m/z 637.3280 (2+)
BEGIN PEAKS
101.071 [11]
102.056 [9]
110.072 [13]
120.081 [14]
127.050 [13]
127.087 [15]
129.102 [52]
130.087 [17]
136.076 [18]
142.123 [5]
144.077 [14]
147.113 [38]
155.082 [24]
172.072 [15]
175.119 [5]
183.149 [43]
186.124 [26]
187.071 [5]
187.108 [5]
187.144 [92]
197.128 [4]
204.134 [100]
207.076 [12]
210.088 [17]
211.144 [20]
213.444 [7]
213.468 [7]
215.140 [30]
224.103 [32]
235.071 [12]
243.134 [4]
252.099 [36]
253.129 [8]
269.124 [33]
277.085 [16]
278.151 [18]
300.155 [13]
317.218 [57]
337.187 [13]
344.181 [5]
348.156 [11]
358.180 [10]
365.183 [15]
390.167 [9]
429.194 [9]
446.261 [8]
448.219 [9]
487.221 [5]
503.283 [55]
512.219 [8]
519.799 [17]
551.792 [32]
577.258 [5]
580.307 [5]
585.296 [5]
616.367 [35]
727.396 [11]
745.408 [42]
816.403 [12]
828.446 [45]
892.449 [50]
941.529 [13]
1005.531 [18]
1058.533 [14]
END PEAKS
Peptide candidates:
1. NGPLM(ox)ELGEIGK [0.99]
Modifications: oxidation on M5
Elemental formula: C54H92N14O19S
Theoretical neutral mass: 1272.6384 Da
Matched intensity: 72%
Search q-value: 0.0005
Source protein: Uncharacterized protein (DPMN_117771, A0A9D4JPL9)
Location: 827-838
Protein's organism: Dreissena polymorpha
Residues whose order the peaks leave open: none
Peak labels: 204.13 [y2]; 317.22 [y3]; 503.28 [y5]; 129.10 [y1-H2O]; 892.45 [y8]; 828.45 [y8-CH4SO]; 183.15 [internal PL-CO]; 745.41 [y7]; 147.11 [y1]; 252.10 [b3-NH3]; 616.37 [y6]; 269.12 [b3]; 551.79 [y10 2+]; 215.14 [internal EL-CO]; 186.12 [y2-H2O]; 155.08 [internal GP]; 211.14 [internal PL]; 1005.53 [y9]; 519.80 [y10-CH4SO 2+]; 130.09 [y1-NH3]; 277.09 [internal M(ox)E]; 172.07 [b2]; 365.18 [b4-NH3]; 127.09 [internal GP-CO]; 144.08 [a2]; 941.53 [y9-CH4SO]; 300.16 [internal ELG]; 727.40 [y7-H2O]; 358.18 [internal PLM(ox)]; 390.17 [internal LM(ox)E]; 102.06 [imm. E]; 446.26 [y4]; 512.22 [b5-NH3]; 187.07 [internal GE]; 487.22 [internal PLM(ox)E]; 187.11 [y2-NH3]; 580.31 [y11 2+]; 243.13 [internal EL]

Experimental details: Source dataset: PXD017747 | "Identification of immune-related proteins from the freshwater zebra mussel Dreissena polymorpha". Organism(s): Dreissena polymorpha. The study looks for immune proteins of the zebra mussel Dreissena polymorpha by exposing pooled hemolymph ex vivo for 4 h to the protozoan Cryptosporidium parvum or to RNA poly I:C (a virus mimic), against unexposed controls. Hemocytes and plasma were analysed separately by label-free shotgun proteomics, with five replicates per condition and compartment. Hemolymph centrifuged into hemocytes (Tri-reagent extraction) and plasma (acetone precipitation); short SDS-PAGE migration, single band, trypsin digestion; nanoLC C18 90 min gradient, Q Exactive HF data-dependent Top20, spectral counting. Digestion: trypsin. For these measurements the instrument was Q Exactive HF.